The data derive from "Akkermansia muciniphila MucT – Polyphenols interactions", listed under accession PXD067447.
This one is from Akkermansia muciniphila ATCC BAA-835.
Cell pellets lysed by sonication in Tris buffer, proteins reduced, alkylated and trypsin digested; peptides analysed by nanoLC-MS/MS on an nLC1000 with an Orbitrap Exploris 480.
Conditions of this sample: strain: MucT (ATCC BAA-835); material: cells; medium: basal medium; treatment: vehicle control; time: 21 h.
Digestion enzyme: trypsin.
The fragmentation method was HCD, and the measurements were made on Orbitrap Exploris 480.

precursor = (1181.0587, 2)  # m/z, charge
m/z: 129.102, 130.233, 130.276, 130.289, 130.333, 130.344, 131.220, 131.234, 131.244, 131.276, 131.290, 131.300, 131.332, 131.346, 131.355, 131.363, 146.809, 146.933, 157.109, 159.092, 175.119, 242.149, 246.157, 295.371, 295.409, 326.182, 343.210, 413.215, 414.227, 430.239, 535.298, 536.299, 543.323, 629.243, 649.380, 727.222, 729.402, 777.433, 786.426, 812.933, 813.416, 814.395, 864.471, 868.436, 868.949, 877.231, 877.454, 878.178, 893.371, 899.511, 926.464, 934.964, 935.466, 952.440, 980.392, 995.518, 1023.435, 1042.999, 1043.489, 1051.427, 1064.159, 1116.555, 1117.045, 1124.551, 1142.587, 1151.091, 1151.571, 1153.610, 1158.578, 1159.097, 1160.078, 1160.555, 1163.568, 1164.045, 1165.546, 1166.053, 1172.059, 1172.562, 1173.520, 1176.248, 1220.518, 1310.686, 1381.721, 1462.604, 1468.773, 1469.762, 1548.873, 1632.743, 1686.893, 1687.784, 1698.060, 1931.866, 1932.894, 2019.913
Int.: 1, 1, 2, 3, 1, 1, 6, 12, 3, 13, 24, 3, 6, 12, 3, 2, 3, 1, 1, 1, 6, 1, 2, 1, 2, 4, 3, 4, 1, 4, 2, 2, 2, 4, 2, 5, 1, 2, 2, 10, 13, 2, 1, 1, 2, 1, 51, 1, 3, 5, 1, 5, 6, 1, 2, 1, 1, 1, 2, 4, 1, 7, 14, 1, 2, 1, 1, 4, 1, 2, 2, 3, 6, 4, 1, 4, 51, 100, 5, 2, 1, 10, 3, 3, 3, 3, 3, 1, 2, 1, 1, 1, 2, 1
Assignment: EFSEDERSAPAGGELGWISPAR (very strong, 99%)
Chemical formula: C102H153N29O36; Calculated mass: 2360.1033 Da; Share of listed intensity explained: 59%; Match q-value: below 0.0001; Protein: PpiC-type peptidyl-prolyl cis-trans isomerase (Amuc_0167, B2ULW7)
Labelled peaks: 175.119 is y1 | 246.157 is y2 | 343.210 is y3 | 430.239 is y4 | 543.323 is y5 | 729.402 is y6 | 786.426 is y7 | 899.511 is y8 | 1142.587 is y11 | 1310.686 is y13 | 1381.721 is y14 | 1468.773 is y15 | 812.933 is y16^2 | 877.454 is y17^2 | 934.964 is y18^2 | 1042.999 is y20^2 | 1116.555 is y21^2 | 893.371 is b7 | 980.392 is b8 | 1051.427 is b9 | 1462.604 is b14 | 1931.866 is b18 | 157.109 is y1-H2O | 326.182 is y3-NH3 | 413.215 is y4-NH3 | 868.436 is y17-H2O^2 | 868.949 is y17-NH3^2 | 926.464 is y18-NH3^2 | 1023.435 is a9 | 1172.059 is p-H2O^2 | 1172.562 is p-NH3^2 | 159.092 is W immonium | 935.466 is y18^2 isotope